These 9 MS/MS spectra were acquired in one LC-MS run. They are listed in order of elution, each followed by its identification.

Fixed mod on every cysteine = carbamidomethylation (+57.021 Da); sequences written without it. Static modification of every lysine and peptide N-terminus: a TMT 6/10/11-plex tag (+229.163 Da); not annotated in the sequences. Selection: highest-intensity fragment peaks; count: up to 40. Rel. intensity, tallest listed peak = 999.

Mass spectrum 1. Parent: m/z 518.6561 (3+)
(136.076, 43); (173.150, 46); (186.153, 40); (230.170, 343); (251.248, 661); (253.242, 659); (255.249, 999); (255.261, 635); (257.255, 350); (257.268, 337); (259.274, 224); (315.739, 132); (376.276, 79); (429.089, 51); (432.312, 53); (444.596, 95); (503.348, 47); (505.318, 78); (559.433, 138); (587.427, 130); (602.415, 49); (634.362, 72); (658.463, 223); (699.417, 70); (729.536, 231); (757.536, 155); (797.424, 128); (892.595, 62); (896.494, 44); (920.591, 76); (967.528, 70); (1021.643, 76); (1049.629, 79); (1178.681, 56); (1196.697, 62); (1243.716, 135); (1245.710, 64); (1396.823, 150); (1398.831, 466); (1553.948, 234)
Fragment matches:
376.276  y_1
505.318  y_2
634.362  y_3
797.424  y_4
896.494  y_5
967.528  y_6
587.427  b_1
658.463  b_2
757.536  b_3
920.591  b_4
1049.629  b_5
1178.681  b_6
559.433  a_1
729.536  a_3
892.595  a_4
1021.643  a_5
1553.948  precursor
136.076  Imm-Y
230.170  intact tag
First choice: KAVYEEK [99%]
Calculated monoisotopic mass: 1552.9433 Da
Order not fixed by the main ion series: none

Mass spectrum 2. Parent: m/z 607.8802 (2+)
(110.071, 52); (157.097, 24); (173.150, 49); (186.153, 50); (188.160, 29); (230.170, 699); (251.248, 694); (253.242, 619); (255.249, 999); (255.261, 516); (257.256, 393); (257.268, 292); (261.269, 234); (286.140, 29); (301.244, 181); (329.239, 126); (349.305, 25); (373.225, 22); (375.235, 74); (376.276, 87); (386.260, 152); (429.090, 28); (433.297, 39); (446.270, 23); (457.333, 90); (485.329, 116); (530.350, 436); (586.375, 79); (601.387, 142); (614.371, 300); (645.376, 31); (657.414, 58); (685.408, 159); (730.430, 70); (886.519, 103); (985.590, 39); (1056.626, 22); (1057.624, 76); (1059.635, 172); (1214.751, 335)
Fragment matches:
376.276  y_1
433.297  y_2
530.350  y_3
601.387  y_4
730.430  y_5
886.519  y_7
329.239  b_1
386.260  b_2
485.329  b_3
614.371  b_4
685.408  b_5
301.244  a_1
457.333  a_3
586.375  a_4
657.414  a_5
1214.751  precursor
286.140  GVE internal
230.170  intact tag
First choice: VGVEAPGK [99%]
Calculated monoisotopic mass: 1213.7436 Da
Order not fixed by the main ion series: none

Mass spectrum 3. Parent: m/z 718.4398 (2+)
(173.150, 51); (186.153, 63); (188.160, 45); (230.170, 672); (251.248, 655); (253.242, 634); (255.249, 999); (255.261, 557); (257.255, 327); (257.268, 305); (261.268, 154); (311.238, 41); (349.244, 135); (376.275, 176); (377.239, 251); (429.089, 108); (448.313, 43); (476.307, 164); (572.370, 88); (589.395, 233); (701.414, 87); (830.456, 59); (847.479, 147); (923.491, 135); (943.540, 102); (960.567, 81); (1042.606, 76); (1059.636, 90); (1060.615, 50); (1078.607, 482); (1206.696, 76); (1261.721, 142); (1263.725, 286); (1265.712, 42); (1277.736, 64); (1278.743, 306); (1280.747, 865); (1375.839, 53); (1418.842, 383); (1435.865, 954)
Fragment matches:
376.275  y_1
960.567  y_6
1059.636  y_7
377.239  b_1
476.307  b_2
589.395  b_3
847.479  b_5
572.370  y_3-NH3
701.414  y_4-NH3
830.456  y_5-NH3
943.540  y_6-NH3
349.244  a_1
448.313  a_2
1435.865  precursor
230.170  intact tag
First choice: FVLEEGRK [99%]
Calculated monoisotopic mass: 1434.8600 Da
Order not fixed by the main ion series: G6-R7

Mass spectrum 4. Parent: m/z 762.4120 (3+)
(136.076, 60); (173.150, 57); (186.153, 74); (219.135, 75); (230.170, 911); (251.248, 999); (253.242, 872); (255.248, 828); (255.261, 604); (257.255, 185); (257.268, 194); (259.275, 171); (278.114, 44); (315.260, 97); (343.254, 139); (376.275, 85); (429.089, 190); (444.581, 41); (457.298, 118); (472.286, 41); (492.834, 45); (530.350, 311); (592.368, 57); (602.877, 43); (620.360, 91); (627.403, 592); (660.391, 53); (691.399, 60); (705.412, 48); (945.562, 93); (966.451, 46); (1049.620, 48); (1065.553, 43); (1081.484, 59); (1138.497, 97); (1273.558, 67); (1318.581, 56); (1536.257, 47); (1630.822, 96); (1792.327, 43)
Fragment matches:
376.275  y_1
530.350  y_3
627.403  y_4
492.834  y_5^2
602.877  y_7^2
660.391  y_8^2
343.254  b_1
457.298  b_2
620.360  b_3
691.399  b_4
966.451  b_6
1081.484  b_7
1138.497  b_8
315.260  a_1
592.368  a_3
136.076  Imm-Y
230.170  intact tag
First choice: INYACDDGYKPPGK [99%]
Calculated monoisotopic mass: 2284.2130 Da
From protein: Sushi domain-containing protein (A0A3Q2DWL6)
Order not fixed by the main ion series: C5-D6, P12-G13

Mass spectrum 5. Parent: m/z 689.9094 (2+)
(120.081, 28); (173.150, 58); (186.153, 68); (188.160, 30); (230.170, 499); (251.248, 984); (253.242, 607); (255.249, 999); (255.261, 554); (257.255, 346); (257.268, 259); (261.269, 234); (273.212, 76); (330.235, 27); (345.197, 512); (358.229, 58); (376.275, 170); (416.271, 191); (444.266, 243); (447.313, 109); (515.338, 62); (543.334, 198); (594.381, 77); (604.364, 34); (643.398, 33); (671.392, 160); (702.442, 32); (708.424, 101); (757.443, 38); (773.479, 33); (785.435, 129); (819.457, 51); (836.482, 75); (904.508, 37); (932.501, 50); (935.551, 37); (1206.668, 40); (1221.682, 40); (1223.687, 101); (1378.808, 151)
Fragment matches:
376.275  y_1
447.313  y_2
594.381  y_3
708.424  y_4
836.482  y_5
935.551  y_6
345.197  b_1
444.266  b_2
543.334  b_3
671.392  b_4
785.435  b_5
932.501  b_6
819.457  y_5-NH3
416.271  a_2
515.338  a_3
643.398  a_4
757.443  a_5
904.508  a_6
1378.808  precursor
120.081  Imm-F
230.170  intact tag
First choice: DVVQNFAK [99%]
Calculated monoisotopic mass: 1377.8022 Da
From protein: Coactosin-like protein (A0A3Q2E1B5)
Order not fixed by the main ion series: none

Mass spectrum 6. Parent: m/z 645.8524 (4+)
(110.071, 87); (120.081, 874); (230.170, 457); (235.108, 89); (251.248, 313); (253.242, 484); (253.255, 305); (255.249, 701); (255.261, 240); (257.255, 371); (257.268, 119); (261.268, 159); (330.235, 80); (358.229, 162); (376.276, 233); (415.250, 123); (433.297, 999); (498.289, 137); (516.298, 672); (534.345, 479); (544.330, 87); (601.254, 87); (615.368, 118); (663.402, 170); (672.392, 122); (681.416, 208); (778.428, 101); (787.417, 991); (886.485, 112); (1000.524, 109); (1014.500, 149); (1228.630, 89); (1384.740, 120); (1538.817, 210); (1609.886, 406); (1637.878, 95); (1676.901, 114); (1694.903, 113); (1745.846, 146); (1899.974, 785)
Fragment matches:
376.276  y_1
433.297  y_2
534.345  y_3
681.416  y_4
1694.903  y_13
358.229  b_1
415.250  b_2
516.298  b_3
615.368  b_4
672.392  b_5
787.417  b_6
886.485  b_7
1000.524  b_8
1228.630  b_10
1384.740  b_11
1538.817  b_13
1637.878  b_14
1899.974  b_16
663.402  y_4-H2O
778.428  y_5-H2O
1676.901  y_13-H2O
498.289  b_3-H2O
330.235  a_1
1609.886  a_14
120.081  Imm-F
230.170  intact tag
First choice: QGTVGDVNIDRPGVFDFTGK [99%]
Calculated monoisotopic mass: 2579.3749 Da
From protein: Diazepam binding inhibitor, acyl-CoA binding protein (A0A3Q2GR28)
Order not fixed by the main ion series: I9-D10, P12-G13, F15-D16

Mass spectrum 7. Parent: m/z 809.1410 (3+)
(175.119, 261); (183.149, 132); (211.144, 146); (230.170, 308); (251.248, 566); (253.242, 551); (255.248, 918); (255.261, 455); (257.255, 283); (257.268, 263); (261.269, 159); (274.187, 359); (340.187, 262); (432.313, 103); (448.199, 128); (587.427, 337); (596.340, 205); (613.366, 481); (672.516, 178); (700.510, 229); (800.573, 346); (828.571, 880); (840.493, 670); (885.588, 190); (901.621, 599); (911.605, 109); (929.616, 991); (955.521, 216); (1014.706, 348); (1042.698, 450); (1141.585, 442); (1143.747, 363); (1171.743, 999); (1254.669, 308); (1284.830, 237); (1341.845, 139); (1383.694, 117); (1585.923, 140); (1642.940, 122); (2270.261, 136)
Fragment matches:
175.119  y_1
274.187  y_2
613.366  y_5
840.493  y_8
955.521  y_9
1141.585  y_11
1254.669  y_12
587.427  b_1
700.510  b_2
828.571  b_3
929.616  b_4
1042.698  b_5
1171.743  b_6
1284.830  b_7
1341.845  b_8
1585.923  b_10
1642.940  b_11
596.340  y_5-NH3
911.605  b_4-H2O
672.516  a_2
800.573  a_3
901.621  a_4
1014.706  a_5
1143.747  a_6
183.149  IP-CO internal
211.144  IP internal
340.187  PLE internal
230.170  intact tag
First choice: KLQTLELGEDGGIPLEVR [99%]
Calculated monoisotopic mass: 2424.3994 Da
From protein: Methanethiol oxidase (A0A3Q2CXJ8)
Order not fixed by the main ion series: G12-I13, P14-E16

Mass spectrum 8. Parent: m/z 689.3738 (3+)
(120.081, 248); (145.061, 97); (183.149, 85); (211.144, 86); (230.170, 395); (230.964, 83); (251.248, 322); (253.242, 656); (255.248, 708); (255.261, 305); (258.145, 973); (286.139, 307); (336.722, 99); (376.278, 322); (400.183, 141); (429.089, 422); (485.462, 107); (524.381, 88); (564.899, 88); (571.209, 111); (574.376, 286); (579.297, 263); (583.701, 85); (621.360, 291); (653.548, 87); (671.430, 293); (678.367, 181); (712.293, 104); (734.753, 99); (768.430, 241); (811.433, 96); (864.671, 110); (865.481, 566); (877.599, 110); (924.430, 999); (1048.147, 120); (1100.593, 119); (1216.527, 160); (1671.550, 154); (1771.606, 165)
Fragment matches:
376.278  y_1
574.376  y_3
671.430  y_4
579.297  b_3
678.367  b_4
924.430  b_6
120.081  Imm-F
230.170  intact tag
First choice: EGYVMDFPLNPPTK [90%]
Calculated monoisotopic mass: 2065.0960 Da
Order not fixed by the main ion series: E1-Y3, M5-D6, F7-N10, P12-T13

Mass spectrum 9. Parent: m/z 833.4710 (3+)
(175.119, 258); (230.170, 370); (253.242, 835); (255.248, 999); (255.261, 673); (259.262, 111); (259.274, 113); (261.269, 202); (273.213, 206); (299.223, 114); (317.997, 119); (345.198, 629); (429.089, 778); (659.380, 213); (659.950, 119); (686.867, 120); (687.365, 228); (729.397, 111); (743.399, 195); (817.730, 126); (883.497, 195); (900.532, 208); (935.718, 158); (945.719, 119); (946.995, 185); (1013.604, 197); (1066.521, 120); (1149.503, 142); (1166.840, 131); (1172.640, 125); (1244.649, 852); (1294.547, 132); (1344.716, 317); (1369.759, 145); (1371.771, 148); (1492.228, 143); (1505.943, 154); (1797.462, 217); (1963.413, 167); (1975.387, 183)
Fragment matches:
175.119  y_1
659.380  y_6
900.532  y_8
1013.604  y_9
1369.759  y_12
345.198  b_1
1244.649  b_7
686.867  b_8^2
743.399  b_9^2
883.497  y_8-NH3
230.170  intact tag
First choice: DPSNKEDQLIQLAISNVR [90%]
Calculated monoisotopic mass: 2497.3906 Da
From protein: Microsomal triglyceride transfer protein (A0A3Q2CVG4)
Order not fixed by the main ion series: P2-E6, Q11-L12, A13-V17

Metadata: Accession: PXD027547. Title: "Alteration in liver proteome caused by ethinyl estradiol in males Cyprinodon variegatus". This sample is of Cyprinodon variegatus origin. Sample details: run type: fraction series; material: liver; sex: male; TMT mix: 5 ethinyl estradiol 100 ng/L pools and 5 solvent control (DMSO) pools; time: 7 days exposure. The proteins were cleaved with trypsin. The data come from LTQ Orbitrap Elite.